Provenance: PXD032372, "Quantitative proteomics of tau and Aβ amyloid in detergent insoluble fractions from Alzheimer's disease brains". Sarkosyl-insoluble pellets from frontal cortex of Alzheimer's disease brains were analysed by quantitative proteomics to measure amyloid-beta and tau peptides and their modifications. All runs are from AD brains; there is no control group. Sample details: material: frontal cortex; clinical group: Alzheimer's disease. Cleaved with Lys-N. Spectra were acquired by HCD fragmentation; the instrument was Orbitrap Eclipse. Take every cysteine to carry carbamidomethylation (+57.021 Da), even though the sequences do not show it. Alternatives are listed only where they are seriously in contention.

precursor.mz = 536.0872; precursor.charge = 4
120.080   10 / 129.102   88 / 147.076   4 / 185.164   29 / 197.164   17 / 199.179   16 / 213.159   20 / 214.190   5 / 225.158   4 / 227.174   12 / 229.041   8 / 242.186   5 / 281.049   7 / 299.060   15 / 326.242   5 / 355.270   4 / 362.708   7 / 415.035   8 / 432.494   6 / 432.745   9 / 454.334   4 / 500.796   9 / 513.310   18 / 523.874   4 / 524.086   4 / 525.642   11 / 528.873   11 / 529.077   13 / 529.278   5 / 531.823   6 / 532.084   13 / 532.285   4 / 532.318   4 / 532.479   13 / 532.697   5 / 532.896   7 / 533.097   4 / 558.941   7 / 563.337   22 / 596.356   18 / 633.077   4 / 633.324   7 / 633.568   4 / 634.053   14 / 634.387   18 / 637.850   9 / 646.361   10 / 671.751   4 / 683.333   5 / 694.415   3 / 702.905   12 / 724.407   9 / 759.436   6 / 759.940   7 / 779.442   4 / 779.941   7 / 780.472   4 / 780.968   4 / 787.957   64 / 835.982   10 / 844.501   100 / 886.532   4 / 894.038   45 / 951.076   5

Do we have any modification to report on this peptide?
No.

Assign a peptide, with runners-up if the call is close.
KIIVLGLLPRGEKPNPLRQ
Probability correct: 99%

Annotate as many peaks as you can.
147.076 = y1 | 513.310 = y4 | 724.407 = y6 | 362.708 = y6(2+) | 646.361 = y11(2+) | 702.905 = y12(2+) | 759.436 = y13(2+) | 787.957 = y14(2+) | 525.642 = y14(3+) | 844.501 = y15(2+) | 563.337 = y15(3+) | 894.038 = y16(2+) | 596.356 = y16(3+) | 634.053 = y17(3+) | 671.751 = y18(3+) | 242.186 = b2 | 355.270 = b3 | 454.334 = b4 | 637.850 = y11-NH3(2+) | 779.442 = y14-NH3(2+) | 835.982 = y15-NH3(2+) | 225.158 = b2-NH3 | 214.190 = a2 | 531.823 = parent-NH3(4+) | 185.164 = int(IV-CO) | 199.179 = int(II-CO) | 213.159 = int(IV) | 227.174 = int(II) | 326.242 = int(IIV) | 634.387 = y17(3+) 13C | 759.940 = y13(2+) 13C | 779.941 = y14-NH3(2+) 13C

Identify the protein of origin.
Platelet-activating factor acetylhydrolase IB subunit alpha2 (PAFAH1B2, P68402), residues 133 to 151.